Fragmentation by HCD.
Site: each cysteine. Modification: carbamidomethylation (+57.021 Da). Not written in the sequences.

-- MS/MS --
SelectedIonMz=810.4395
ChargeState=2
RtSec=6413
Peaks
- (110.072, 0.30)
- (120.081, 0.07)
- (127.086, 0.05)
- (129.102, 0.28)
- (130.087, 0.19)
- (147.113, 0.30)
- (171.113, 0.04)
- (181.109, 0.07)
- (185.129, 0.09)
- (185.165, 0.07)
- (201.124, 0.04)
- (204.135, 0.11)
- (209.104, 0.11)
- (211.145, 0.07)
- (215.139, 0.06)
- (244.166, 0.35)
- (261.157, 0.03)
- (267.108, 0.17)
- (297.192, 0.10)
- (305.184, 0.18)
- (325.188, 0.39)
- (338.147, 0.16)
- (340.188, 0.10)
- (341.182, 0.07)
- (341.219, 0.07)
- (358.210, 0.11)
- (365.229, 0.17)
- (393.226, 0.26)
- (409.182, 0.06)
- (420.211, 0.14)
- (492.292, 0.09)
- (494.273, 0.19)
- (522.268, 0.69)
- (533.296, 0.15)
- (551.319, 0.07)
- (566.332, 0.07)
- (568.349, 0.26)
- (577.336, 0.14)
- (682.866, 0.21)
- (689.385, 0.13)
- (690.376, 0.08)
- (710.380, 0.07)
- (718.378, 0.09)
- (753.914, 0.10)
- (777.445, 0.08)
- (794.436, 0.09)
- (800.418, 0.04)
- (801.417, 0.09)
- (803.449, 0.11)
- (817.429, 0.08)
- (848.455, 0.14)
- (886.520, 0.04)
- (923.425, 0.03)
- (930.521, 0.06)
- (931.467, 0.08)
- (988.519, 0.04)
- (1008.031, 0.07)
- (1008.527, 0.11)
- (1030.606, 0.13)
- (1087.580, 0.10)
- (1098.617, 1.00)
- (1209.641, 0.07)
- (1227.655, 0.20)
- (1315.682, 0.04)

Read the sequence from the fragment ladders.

A precursor at m/z 810.4395 with charge 2+ means a neutral mass of 1618.864 Da.

For the y series, read from the C-terminus and start from water plus a proton (19.018):
y1 147.113: +128.095 = K
y2 204.135: +57.022 = G
y3 305.184: +101.049 = T
y4 420.211: +115.027 = D
y5 533.296: +113.085 = L/I
y ion 689.385: +156.089 = a gap, perhaps R, or G + V
y ion 817.429: +128.044 = Q
y ion 930.521: +113.092 = L/I
y ion 1098.617: +168.096 = a gap, perhaps A + P
y ion 1227.655: +129.038 = E
From the final y ion to the full peptide (MH+): 392.22 = a gap, left open

Take a proton (1.007) as the start and read the b series from the N-terminus:
b2 185.129: +184.122 = a gap, perhaps A + L/I
b4 393.226: +208.097 = a gap, perhaps A + H
b5 522.268: +129.042 = E
b ion 803.449: +281.181 = a gap, left open
b ion 988.519: +185.070 = a gap, perhaps A + N, or G + Q
b ion 1087.580: +99.061 = V
b ion 1315.682: +228.102 = a gap, perhaps D + L/I, or E + V, or M + P, or N + N
MH+ minus water minus the last b ion: 286.18 = a gap, left open

b 988.519 plus y 689.385 differs from the neutral mass plus two protons by 57.03 = G

Partial sequence: <gap 184.122><gap 208.097>E<gap 168.096>LQGVLDTGK. L is written for L/I.

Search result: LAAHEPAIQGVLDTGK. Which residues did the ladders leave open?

The gap of 184.122 is LA, calculated 184.121.
The gap of 208.097 is AH, calculated 208.096.
The gap of 168.096 is PA, calculated 168.090.
The peptide's calculated mass is 1618.868 Da.

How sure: 99%
Marked peaks: 1098.617 -> y(11), 522.268 -> b(5), 147.113 -> y(1), 110.072 -> imm H, 129.102 -> y(1)-H2O, 393.226 -> b(4), 682.866 -> y(13)²⁺, 1227.655 -> y(12), 130.087 -> y(1)-NH3, 494.273 -> a(5), 305.184 -> y(3), 267.108 -> int(HE), 365.229 -> a(4), 338.147 -> int(AHE), 533.296 -> y(5), 420.211 -> y(4), 689.385 -> y(7), 209.104 -> int(AH), 803.449 -> b(8), 204.135 -> y(2), 753.914 -> y(15)²⁺, 1087.580 -> b(11), 718.378 -> y(14)²⁺, 185.129 -> b(2), 817.429 -> y(8), 181.109 -> int(AH-CO), 566.332 -> int(PAIQGV), 1209.641 -> y(12)-H2O, 409.182 -> int(AAHE), 930.521 -> y(9), 1315.682 -> b(13), 800.418 -> y(8)-NH3, 988.519 -> b(10)